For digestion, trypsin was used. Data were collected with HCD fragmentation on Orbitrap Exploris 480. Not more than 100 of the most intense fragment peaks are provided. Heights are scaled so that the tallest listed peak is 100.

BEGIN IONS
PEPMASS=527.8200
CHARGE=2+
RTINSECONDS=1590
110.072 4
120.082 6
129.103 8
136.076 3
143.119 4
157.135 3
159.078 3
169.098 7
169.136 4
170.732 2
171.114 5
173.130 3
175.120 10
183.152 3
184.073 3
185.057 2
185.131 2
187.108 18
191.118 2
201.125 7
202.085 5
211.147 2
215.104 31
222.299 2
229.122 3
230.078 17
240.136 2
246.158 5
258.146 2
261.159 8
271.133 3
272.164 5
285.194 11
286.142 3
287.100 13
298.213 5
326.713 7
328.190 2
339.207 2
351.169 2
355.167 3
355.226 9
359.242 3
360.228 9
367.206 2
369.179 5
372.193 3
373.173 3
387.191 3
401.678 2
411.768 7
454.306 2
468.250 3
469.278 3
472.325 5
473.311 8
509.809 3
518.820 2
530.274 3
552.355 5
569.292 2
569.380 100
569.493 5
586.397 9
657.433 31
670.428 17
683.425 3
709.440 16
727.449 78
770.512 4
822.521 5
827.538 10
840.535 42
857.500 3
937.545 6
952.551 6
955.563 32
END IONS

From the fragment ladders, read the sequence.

The precursor ion (m/z 527.8200, charge 2+) has a neutral mass of 1053.625 Da.

y ladder, read from the C-terminal end, beginning with water plus a proton (19.018):
y1 175.120: +156.102 = R
y2 246.158: +71.038 = A
y3 359.242: +113.084 = L/I
y4 472.325: +113.083 = L/I
y5 569.380: +97.055 = P
y6 670.428: +101.048 = T
y7 727.449: +57.021 = G
y8 840.535: +113.086 = L/I
y9 955.563: +115.028 = D
Intact peptide (MH+) less the final y ion: 99.07 = V

The b series goes from the N-terminus, and its starting value is a proton (1.007):
b2 215.104: +214.097 = tentatively D + V, order unknown
b3 328.190: +113.086 = L/I

The spectrum matches VDLGTPLLAR, whose calculated mass is 1053.618 Da. The steps do not tell L from I, so the letters chosen there are not shown by the ladders.

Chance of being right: 99%
Fragment matches: int(LG-CO) = 143.12; int(LA-CO) = 157.14; int(GT) = 159.08; int(LG) = 171.11; y1 = 175.12; int(PL-CO) = 183.15; int(LA) = 185.13; a2 = 187.11; int(DL-CO) = 201.13; int(PL) = 211.15; b2 = 215.10; int(DL) = 229.12; y2 = 246.16; int(LGT) = 272.16; y5++ = 285.19; int(DLG) = 286.14; int(LLA) = 298.21; y6-H2O++ = 326.71; b3 = 328.19; y7-H2O++ = 355.23; y3 = 359.24; int(DLGT) = 387.19; y8-H2O++ = 411.77; b5-H2O = 468.25; y9-H2O++ = 469.28; y4 = 472.33; y5-NH3 = 552.36; y5 = 569.38; y6 = 670.43; y7-H2O = 709.44; y7 = 727.45; y8-H2O = 822.52; y8 = 840.54; y9-H2O = 937.55; y9 = 955.56
Probable co-eluting peptide: NDGIAILVGGK/2 at m/z 528.81, with b2 = 230.08; y3 = 261.16; b3 = 287.10; y4 = 360.23; y5 = 473.31; y6 = 586.40; y7 = 657.43; y9 = 827.54